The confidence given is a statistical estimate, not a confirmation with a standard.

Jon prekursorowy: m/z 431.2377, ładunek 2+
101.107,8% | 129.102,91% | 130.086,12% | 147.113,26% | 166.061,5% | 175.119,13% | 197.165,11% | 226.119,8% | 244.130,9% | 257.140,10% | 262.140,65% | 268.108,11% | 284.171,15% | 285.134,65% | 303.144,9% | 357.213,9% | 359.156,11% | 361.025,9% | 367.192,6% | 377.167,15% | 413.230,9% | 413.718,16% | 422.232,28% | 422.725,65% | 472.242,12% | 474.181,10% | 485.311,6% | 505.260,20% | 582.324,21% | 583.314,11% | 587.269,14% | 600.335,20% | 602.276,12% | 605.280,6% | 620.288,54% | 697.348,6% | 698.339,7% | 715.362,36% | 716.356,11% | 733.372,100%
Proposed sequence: KLDKDDK, almost certain
Modified residues: none | Formula: C36H64N10O14 | Mass error: +0.6 ppm | Backbone bonds with an ion: 6 of 6 | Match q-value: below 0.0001 | Protein match: Thioredoxin domain (Amuc_0147, B2ULU7) | Position in protein: 192-198 | Organism: Akkermansia muciniphila | Residues the ladder does not order: none
Assigned peaks:
101.107 a1
129.102 y1-H2O
130.086 y1-NH3
147.113 y1
244.130 y2-H2O
262.140 y2
357.213 b3
359.156 y3-H2O
367.192 y6++
377.167 y3
422.232 prec-H2O++
422.725 prec-NH3++
472.242 int(LDKD)
474.181 int(DKDD)
485.311 b4
505.260 y4
582.324 b5-H2O
583.314 b5-NH3
600.335 b5
602.276 y5-H2O
620.288 y5
697.348 b6-H2O
698.339 b6-NH3
715.362 b6
733.372 y6

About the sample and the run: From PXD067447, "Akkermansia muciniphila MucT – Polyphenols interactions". This one is from Akkermansia muciniphila ATCC BAA-835. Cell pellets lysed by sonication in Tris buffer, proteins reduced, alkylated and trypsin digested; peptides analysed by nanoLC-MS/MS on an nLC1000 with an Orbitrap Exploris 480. Sample conditions: strain: MucT (ATCC BAA-835); material: cells; medium: basal medium; treatment: vehicle control; time: 21 h. Enzyme: trypsin. MS2 spectra: HCD, acquired on Orbitrap Exploris 480.